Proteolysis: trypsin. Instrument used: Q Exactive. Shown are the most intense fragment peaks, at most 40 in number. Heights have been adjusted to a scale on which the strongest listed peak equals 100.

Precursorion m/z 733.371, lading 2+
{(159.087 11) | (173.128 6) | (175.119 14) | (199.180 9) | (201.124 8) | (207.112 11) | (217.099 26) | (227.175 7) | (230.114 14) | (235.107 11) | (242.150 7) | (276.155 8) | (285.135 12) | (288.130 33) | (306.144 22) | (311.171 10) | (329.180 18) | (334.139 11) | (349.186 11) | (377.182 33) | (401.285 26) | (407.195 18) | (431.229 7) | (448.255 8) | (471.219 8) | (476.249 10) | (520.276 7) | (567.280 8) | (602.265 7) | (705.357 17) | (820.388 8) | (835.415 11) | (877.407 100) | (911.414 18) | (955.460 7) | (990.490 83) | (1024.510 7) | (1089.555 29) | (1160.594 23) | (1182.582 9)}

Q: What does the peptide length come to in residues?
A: Number of residues: 14.

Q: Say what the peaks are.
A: 276.155 y2, 407.195 y3, 520.276 y4, 705.357 y6, 820.388 y7, 877.407 y8, 990.490 y9, 1089.555 y10, 1160.594 y11, 235.107 b2, 306.144 b3, 377.182 b4, 476.249 b5, 217.099 b2-H2O, 288.130 b3-H2O, 207.112 a2, 349.186 a4, 448.255 a5, 230.114 int. SAA, 242.150 int. AAV, 329.180 int. SAAV

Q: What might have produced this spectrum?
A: FSAAVLGDNALMEK (0.99)

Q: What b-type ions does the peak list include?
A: b2, b3, b4 and b5.

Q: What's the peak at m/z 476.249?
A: The peak at m/z 476.249 is b5: the first 5 residues (FSAAV), charge 1+.